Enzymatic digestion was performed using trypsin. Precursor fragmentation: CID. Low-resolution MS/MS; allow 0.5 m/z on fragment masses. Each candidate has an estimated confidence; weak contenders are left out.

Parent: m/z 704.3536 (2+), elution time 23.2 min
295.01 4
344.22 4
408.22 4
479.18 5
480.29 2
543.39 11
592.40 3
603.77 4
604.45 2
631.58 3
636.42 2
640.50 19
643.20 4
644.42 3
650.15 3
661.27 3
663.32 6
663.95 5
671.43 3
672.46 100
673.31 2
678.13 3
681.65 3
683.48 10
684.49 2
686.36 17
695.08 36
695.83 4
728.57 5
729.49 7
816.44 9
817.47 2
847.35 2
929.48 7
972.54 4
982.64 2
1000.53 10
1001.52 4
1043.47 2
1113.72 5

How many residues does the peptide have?
13 residues.

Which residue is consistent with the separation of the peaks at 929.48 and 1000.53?
For a gap of 71.05, the match is alanine (A), with residue mass 71.04.

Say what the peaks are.
y5: 543.39
y8 +DGT: 816.44
y9 +L: 929.48
y10 +A: 1000.53
y11 +I: 1113.72
b2 +M(ox)M(ox): 295.01
b3 +I: 408.22
b4 +A: 479.18
b5 +L: 592.40
y7-H2O: 683.48
b8-H2O: 847.35
precursor-H2O²⁺: 695.08
b4+i: 480.29
y7-H2O+i: 684.49
y8+i: 817.47
y10+i: 1001.52

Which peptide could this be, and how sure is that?
M(ox)M(ox)IALDGTPNKGK
Probability correct: 99%